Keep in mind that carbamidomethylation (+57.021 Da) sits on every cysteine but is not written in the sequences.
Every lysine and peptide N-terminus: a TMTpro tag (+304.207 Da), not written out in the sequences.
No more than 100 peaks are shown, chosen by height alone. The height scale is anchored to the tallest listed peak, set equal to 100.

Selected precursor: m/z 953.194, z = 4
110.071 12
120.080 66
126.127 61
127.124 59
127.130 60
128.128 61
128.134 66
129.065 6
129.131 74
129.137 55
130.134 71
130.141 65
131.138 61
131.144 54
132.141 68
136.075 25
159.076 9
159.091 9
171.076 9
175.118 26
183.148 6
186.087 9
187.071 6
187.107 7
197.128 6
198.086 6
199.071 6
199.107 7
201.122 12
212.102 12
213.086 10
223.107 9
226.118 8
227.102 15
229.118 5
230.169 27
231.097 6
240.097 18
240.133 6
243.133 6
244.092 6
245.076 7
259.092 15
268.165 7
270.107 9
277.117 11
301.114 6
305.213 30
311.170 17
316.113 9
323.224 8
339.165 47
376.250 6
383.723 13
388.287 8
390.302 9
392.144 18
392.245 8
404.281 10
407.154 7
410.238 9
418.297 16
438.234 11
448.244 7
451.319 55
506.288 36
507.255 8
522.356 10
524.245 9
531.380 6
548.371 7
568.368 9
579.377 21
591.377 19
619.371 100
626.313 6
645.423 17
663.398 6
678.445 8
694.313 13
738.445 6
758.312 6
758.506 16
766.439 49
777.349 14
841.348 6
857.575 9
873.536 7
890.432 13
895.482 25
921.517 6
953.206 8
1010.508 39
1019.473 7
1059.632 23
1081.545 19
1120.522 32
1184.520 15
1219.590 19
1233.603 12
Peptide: SNLFEDATSALVTGQSYENMVTEIM[+15.9949]SM[+15.9949]GYER, about even, 55%; SNLFEDATSALVTGQSYENM[+15.9949]VTEIMSM[+15.9949]GYER, less likely, 30%
The site of the modification is ambiguous.
Source protein: UV excision repair protein RAD23 homolog B (Rad23b, P54728)
Location: 174-204
Organism: Mus musculus
Measured neutral mass: 3808.747 Da
Peaks accounted for for the leading candidate: 619.371 -> b3 | 129.131 -> reporter ion | 130.134 -> reporter ion | 132.141 -> reporter ion | 128.134 -> reporter ion | 120.080 -> Imm-F | 130.141 -> reporter ion | 131.138 -> reporter ion | 126.127 -> reporter ion | 128.128 -> reporter ion | 127.130 -> reporter ion | 127.124 -> reporter ion | 129.137 -> reporter ion | 131.144 -> reporter ion | 766.439 -> b4 | 1010.508 -> b6 | 506.288 -> b2 | 305.213 -> cleaved tag | 175.118 -> y1 | 895.482 -> b5 | 136.075 -> Imm-Y | 591.377 -> a3 | 1081.545 -> b7 | 392.144 -> internal FED | 1184.520 -> y10-CH4SO | 694.313 -> y6-CH4SO | 524.245 -> y4 | 316.113 -> internal EDA | 392.245 -> b1 | 407.154 -> internal YEN | 758.312 -> y6 | 738.445 -> a4 | 841.348 -> y7-CH4SO

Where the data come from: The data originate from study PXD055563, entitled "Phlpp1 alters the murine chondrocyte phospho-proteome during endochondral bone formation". Material from Mus musculus was analysed. Sample conditions: material: chondrocytes; extract: total protein (unenriched); fraction: 02. The digestion used trypsin. The mass spectrometer used for acquisition was Orbitrap Fusion Lumos.